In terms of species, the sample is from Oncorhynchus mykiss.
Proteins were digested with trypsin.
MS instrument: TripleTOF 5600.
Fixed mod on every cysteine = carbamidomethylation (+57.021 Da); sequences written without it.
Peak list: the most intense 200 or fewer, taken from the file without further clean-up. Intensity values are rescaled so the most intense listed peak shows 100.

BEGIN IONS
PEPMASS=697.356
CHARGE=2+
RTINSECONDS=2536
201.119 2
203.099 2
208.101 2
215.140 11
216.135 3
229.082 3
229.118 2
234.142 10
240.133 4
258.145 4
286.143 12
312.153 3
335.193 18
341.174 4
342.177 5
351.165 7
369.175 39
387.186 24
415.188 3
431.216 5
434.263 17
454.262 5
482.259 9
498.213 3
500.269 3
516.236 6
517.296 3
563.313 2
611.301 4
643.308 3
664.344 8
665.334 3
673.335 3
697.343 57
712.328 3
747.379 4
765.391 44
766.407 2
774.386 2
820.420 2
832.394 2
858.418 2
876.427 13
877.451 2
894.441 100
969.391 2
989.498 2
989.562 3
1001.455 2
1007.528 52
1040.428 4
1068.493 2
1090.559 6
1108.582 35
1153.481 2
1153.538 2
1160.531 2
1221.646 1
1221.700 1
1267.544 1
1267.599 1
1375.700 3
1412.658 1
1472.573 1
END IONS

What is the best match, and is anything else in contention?
1. GDLTIETTEVTSK (0.99)

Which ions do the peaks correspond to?
234.142 [y2] | 335.193 [y3] | 434.263 [y4] | 563.313 [y5] | 664.344 [y6] | 765.391 [y7] | 894.441 [y8] | 1007.528 [y9] | 1108.582 [y10] | 1221.646 [y11] | 286.143 [b3] | 387.186 [b4] | 500.269 [b5] | 216.135 [y2-H2O] | 747.379 [y7-H2O] | 876.427 [y8-H2O] | 989.498 [y9-H2O] | 1090.559 [y10-H2O] | 369.175 [b4-H2O] | 482.259 [b5-H2O] | 611.301 [b6-H2O] | 258.145 [a3] | 215.140 [internal LT] | 229.118 [internal DL] | 431.216 [internal TTEV]

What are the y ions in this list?
y2, y3, y4, y5, y6, y7, y8, y9, y10 and y11.